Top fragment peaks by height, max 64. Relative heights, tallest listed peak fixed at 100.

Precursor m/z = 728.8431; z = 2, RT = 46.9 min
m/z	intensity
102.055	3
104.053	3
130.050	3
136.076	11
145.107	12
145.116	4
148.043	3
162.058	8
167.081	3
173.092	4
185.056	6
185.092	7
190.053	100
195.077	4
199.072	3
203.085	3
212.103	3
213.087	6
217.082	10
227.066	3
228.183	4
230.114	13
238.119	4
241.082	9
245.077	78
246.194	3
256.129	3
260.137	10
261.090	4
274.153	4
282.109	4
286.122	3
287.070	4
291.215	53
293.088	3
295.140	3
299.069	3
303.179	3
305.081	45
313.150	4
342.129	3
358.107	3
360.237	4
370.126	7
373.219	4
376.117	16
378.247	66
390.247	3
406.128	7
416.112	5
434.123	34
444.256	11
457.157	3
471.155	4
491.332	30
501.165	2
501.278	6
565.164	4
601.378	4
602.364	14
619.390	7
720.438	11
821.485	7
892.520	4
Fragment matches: 190.053 = b1 | 245.077 = int DE | 378.247 = y2 | 291.215 = y1 | 305.081 = b2 | 434.123 = b3 | 491.332 = y3 | 376.117 = int DEM | 602.364 = y4-NH3 | 230.114 = int TQ | 720.438 = y5 | 217.082 = int DE-CO | 241.082 = b2-CH4SO | 162.058 = a1 | 821.485 = y6 | 406.128 = a3 | 370.126 = b3-CH4SO | 619.390 = y4 | 416.112 = b3-H2O | 287.070 = b2-H2O | 892.520 = y7 | 360.237 = y2-H2O | 173.092 = int AT | 601.378 = y4-H2O | 261.090 = int EM | 565.164 = b4 | 227.066 = int DE-H2O | 104.053 = immonium M | 212.103 = int TQ-H2O | 358.107 = int DEM-H2O | 102.055 = immonium E | 203.085 = int MA | 501.165 = b4-CH4SO
Suggested sequence: [+42.0106]-M[+15.9949]DEMATTQISK[+144.1021]
Conf.: near certain
Modifications: acetylation on the N-terminus, oxidation on M1 and an iTRAQ 4-plex tag on K11; Formula: C56[13C]3H101N14[15N]O23S2; Calculated monoisotopic mass: 1455.6707 Da; Error: +0.6 ppm; Explained intensity: 80%; Cleavages seen: 10 of 10; Source protein: Plastin-3 (PLS3, P13797); Organism: Homo sapiens

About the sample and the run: The sample comes from Homo sapiens. Quantitative proteomics comparing a metastatic clone of the colorectal cancer cell line HCT116 with its non-metastatic parent clone. Samples were iTRAQ 4-plex labelled (metastatic: 116/117. Conditions of this sample: strain: HCT116; material: cells; health: colorectal cancer; itraq mix: metastatic clone (116, 117) vs non-metastatic parent clone (114, 115). Proteins were subjected to digestion with trypsin. Data acquired on LTQ Orbitrap Velos.